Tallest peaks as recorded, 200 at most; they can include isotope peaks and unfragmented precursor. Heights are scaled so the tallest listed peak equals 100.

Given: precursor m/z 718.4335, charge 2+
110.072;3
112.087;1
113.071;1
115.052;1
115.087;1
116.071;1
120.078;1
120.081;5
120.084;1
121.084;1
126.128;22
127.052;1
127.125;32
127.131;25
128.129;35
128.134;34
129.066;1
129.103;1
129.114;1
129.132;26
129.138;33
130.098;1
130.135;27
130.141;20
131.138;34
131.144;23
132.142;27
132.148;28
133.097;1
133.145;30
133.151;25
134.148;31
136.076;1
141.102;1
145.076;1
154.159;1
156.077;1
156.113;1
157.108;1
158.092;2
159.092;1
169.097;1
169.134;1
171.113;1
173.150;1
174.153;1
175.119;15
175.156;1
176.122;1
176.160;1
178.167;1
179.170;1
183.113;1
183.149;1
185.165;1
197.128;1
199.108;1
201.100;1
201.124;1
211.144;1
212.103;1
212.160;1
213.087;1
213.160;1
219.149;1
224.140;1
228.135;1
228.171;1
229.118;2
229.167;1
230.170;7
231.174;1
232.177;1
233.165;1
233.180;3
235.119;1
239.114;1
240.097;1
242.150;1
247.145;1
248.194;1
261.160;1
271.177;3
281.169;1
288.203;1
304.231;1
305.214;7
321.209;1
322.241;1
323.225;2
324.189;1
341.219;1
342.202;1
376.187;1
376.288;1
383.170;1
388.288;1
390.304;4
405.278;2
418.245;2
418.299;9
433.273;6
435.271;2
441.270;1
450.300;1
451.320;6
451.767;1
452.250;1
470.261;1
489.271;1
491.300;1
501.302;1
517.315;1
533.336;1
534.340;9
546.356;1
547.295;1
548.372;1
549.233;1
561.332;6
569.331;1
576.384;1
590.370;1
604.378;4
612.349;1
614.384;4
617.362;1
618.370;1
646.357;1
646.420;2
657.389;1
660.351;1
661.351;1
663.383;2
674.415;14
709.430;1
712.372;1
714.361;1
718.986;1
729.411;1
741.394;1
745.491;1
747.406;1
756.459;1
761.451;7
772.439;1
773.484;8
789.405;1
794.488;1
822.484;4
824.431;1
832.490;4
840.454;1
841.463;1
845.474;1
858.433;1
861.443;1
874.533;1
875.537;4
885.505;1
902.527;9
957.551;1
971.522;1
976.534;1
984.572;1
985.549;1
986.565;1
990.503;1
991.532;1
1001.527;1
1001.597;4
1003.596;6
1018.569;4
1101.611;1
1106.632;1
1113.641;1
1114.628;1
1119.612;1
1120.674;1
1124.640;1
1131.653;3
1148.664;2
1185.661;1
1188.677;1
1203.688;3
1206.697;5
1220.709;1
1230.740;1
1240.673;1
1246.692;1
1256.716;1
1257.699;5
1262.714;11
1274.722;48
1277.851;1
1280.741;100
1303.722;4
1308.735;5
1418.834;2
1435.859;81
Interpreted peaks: y1 at 175.119, y2 at 288.203, y3 at 435.271, y4 at 534.340, y5 at 663.383, y7 at 875.537, y8 at 1003.596, b1 at 433.273, b2 at 561.332, b3 at 674.415, b4 at 773.484, b5 at 902.527, b6 at 1001.597, b7 at 1148.664, y1-H2O at 157.108, y1-NH3 at 158.092, y2-NH3 at 271.177, y3-NH3 at 418.245, y4-NH3 at 517.315, y5-NH3 at 646.357, y8-NH3 at 986.565, b3-NH3 at 657.389, b4-NH3 at 756.459, b5-NH3 at 885.505, b6-NH3 at 984.572, a1 at 405.278, a2 at 533.336, a3 at 646.420, a4 at 745.491, a5 at 874.533, a7 at 1120.674, p-H2O++ at 709.430, p at 1435.859, LVE-H2O internal at 324.189, QLV internal at 341.219, LVE internal at 342.202, EVF internal at 376.187, LVEV internal at 441.270, QLVE internal at 470.261, EVFL internal at 489.271, immonium R-NH3 at 112.087, immonium F at 120.081, immonium R at 129.114, cleaved tag at 305.214, reporter at 126.128, reporter at 127.125, reporter at 127.131, reporter at 128.129, reporter at 128.134, reporter at 129.132, reporter at 129.138, reporter at 130.135, reporter at 130.141, reporter at 131.138, reporter at 131.144, reporter at 132.142, reporter at 132.148, reporter at 133.145, reporter at 133.151, reporter at 134.148, immonium F iso1 at 121.084, y1 iso1 at 176.122
Best hit: (tmtpro)-QQLVEVFLR, confident, 99%
Mods: a TMTpro tag on the N-terminus
Elemental formula: C60[13C]7H111N15[15N]2O17
Explained intensity: 69%
Backbone bonds with an ion: 8 of 8
Source protein: Phospholipase D3-like isoform X1 (LOC103067734, A0A9F5J2D6)

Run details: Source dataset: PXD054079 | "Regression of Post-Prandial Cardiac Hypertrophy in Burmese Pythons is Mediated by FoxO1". Material from Python bivittatus was analysed. Conditions of this sample: material: heart ventricle tissue; mixed: pooled feeding timepoints (TMT multiplex). Proteolytic enzyme: trypsin. Mass spectrometer used: Q Exactive HF-X. These are deconvoluted peaks, so an ion of higher charge, the precursor included, can appear at its 1+ m/z.